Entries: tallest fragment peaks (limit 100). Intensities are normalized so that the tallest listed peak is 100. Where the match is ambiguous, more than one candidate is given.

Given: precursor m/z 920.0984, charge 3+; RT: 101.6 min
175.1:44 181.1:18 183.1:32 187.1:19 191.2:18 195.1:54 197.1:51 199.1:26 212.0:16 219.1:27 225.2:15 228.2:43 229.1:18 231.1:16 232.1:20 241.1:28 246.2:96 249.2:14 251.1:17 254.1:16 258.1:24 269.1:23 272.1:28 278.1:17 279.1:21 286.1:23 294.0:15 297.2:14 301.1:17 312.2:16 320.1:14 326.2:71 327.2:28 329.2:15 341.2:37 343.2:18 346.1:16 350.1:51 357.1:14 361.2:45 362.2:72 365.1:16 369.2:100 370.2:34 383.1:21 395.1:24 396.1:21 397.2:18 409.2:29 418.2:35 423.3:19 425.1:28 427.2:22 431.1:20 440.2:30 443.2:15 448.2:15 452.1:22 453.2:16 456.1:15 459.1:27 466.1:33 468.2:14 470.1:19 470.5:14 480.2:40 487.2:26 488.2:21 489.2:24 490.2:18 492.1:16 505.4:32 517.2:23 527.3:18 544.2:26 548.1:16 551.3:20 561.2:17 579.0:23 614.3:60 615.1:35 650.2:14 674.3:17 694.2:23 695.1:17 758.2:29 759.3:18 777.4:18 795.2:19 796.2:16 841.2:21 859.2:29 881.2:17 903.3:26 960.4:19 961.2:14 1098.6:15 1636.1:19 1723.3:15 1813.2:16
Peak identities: {"181.1": "y3++", "219.1": "b2", "228.2": "y2-H2O", "246.2": "y2", "350.1": "b3", "361.2": "y3", "418.2": "y4", "459.1": "a4", "487.2": "b4", "517.2": "y5", "544.2": "b5", "614.3": "y6", "674.3": "b12++", "758.2": "b7 or y22+++", "859.2": "b8", "903.3": "y9", "960.4": "y10"}
Suggested sequence: M[Oxidation]AMHGVDTPIDYLNSHGTSTPVGDVK, strong; else MAM[Oxidation]HGVDTPIDYLNSHGTSTPVGDVK, very weak
The site of the modification is ambiguous.
Mods: oxidation on M1 | Chemical formula: C117H184N32O41S2 | Monoisotopic mass: 2757.2738 Da | Cleavages seen: 13 of 25 | Protein match: 3-oxoacyl-[acyl-carrier-protein] synthase 1 (fabB, P0A953) | Protein positions: 283-308 | Measured neutral mass: 2757.273 Da | Residues whose order the peaks leave open: M1-A2, V6-T8, P9-Y12, L13-H16, T18-T20, V25-K26

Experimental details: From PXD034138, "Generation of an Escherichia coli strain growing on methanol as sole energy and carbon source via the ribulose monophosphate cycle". Organism(s): Escherichia coli. Sample conditions: material: cells. Digest: trypsin. Instrument | Orbitrap Fusion Lumos. Fragment masses are of low resolution, good to about 0.5 m/z.